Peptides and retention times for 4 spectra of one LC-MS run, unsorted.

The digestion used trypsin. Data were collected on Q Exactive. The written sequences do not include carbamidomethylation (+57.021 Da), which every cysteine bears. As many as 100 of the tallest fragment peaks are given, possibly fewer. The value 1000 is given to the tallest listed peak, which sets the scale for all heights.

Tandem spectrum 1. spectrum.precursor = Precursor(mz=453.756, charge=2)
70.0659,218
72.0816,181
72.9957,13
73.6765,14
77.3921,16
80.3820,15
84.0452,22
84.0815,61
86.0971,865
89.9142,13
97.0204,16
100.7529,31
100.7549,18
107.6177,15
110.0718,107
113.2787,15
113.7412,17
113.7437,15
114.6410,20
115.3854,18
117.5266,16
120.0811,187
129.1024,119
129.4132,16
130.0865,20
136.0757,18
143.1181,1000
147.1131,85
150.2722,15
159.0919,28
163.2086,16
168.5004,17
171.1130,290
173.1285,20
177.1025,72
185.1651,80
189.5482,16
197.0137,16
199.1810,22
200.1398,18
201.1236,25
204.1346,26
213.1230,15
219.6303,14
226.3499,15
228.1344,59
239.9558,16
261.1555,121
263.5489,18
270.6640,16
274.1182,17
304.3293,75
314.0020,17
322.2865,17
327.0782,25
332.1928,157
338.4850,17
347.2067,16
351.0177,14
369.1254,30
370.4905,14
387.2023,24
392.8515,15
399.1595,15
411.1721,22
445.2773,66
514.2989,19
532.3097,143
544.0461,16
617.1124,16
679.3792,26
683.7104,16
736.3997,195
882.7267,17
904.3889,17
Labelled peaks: y1 147.1131, y2 204.1346, y3 261.1555, y4 332.1928, y5 445.2773, y6 532.3097, y7 679.3792, y8 736.3997, b2 171.1130, b3 228.1344, y1-H2O 129.1024, y1-NH3 130.0865, y6-H2O 514.2989, a2 143.1181, a3 200.1398, int SI-CO 173.1285, int SI 201.1236, imm. K-NH3 84.0815, imm. L/I 86.0971, imm. F 120.0811
Leading candidate: GLGFSIAGGK, secure
Retention time: 60.6 min

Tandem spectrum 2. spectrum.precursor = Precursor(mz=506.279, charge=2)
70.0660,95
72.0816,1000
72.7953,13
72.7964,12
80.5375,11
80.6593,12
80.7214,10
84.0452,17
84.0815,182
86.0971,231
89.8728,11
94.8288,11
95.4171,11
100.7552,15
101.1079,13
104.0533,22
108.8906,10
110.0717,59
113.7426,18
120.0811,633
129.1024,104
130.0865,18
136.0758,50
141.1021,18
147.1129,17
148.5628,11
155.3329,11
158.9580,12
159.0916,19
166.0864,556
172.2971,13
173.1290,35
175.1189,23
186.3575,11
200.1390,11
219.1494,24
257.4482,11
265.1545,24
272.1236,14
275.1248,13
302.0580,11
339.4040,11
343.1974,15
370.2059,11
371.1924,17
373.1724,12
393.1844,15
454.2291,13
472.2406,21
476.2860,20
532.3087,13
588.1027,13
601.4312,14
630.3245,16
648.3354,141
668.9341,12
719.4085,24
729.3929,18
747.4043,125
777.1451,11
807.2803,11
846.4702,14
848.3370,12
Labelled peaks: y1 166.0864, y2 265.1545, b4 476.2860, b6 648.3354, b7 747.4043, b8 846.4702, b6-H2O 630.3245, b7-H2O 729.3929, a1 101.1079, a7 719.4085, int VGD 272.1236, int VGDV 371.1924, int TVGD 373.1724, imm. V 72.0816, imm. K-NH3 84.0815, imm. F 120.0811
Leading candidate: KFTVGDVVF, probable
Retention time: 81.0 min

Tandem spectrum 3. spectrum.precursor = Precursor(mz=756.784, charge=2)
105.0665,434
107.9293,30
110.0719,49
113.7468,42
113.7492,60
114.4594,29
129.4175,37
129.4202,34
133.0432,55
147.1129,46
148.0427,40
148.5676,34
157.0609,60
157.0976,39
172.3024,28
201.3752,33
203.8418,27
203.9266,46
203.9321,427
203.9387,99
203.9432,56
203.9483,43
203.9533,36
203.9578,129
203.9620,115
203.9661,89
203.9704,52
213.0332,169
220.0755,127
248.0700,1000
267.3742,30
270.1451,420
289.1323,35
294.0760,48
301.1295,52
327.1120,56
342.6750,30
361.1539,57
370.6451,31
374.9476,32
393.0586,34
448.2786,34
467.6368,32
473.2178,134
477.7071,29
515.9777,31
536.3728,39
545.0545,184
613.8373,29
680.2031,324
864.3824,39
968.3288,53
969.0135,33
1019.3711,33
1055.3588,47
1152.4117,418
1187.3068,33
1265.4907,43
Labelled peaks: y2 294.0760, y5 680.2031, y7 968.3288, y8 1055.3588, y9 1152.4117, y10 1265.4907, b2 248.0700, b3 361.1539, a2 220.0755, int PSCK 473.2178, imm. C(cam) 133.0432
Leading candidate: SCLPSCKPECCD, secure
Retention time: 36.1 min

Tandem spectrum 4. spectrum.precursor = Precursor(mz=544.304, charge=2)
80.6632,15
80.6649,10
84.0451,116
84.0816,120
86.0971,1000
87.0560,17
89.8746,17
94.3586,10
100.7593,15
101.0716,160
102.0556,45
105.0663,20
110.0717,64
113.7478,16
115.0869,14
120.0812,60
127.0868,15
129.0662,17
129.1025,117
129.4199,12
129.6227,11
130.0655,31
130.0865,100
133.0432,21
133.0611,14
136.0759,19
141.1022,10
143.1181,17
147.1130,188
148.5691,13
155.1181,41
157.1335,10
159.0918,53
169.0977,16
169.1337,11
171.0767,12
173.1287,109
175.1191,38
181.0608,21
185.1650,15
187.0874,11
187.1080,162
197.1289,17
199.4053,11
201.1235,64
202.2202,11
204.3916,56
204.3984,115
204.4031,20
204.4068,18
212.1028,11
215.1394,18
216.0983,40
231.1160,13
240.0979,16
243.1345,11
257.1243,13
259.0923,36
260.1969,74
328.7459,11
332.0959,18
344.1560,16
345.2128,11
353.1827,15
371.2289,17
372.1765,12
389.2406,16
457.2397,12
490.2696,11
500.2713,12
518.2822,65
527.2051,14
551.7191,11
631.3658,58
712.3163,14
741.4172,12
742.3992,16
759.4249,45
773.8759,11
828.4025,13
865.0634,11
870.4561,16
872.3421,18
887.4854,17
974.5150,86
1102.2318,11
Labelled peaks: y1 147.1130, y2 260.1969, y3 389.2406, y4 518.2822, y5 631.3658, y6 759.4249, y7 887.4854, y8 974.5150, b2 201.1235, b4 457.2397, b7 828.4025, y1-H2O 129.1025, y1-NH3 130.0865, y3-H2O 371.2289, y4-H2O 500.2713, y6-H2O 741.4172, y6-NH3 742.3992, y7-NH3 870.4561, a2 173.1287, int IQ[Deamidated]-CO 215.1394, int SQ 216.0983, int IQ[Deamidated] 243.1345, int QQ 257.1243, int Q[Deamidated]E 259.0923, int SQQ 344.1560, int IQ[Deamidated]E 372.1765, imm. E-H2O 84.0451, imm. K-NH3 84.0816, imm. L/I 86.0971, imm. Q 101.0716, imm. E 102.0556
Leading candidate: ISQQIQ[Deamidated]EIK, secure
Retention time: 43.4 min